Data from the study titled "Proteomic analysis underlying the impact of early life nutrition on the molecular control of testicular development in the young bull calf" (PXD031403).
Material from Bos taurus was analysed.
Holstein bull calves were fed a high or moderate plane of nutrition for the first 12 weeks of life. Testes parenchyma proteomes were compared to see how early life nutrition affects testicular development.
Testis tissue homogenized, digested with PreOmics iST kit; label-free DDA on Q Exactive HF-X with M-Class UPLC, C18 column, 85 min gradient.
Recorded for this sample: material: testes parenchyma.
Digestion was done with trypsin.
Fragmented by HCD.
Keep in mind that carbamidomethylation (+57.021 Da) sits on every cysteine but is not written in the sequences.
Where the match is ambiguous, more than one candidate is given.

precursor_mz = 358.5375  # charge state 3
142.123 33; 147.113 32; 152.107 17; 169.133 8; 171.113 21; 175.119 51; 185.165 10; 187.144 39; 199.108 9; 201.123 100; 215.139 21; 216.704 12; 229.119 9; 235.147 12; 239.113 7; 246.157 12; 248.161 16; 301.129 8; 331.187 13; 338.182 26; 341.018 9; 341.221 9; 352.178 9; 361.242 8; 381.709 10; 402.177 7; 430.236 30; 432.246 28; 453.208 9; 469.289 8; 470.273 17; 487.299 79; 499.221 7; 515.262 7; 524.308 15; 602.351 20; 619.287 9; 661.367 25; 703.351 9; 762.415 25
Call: LTPTHYLTK (very strong, 99%)
Modifications: none; Theoretical neutral mass: 1072.5917 Da; Precursor error: -1.0 ppm; Explained intensity: 31%; Backbone bonds with an ion: 7 of 8; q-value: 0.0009; Protein's organism: Bos taurus; Neutral mass: 1072.591 Da; Specificity: one end was not made by the enzyme
Annotated peaks: {"y_1": 147.11, "a_2": 187.14, "b_2": 215.14, "y_2": 248.16, "y_5^2": 331.19, "y_3": 361.24, "y_6^2": 381.71, "internal THY": 402.18, "y_7^2": 430.24, "internal THYL": 515.26, "y_4": 524.31, "y_5": 661.37, "y_6": 762.42}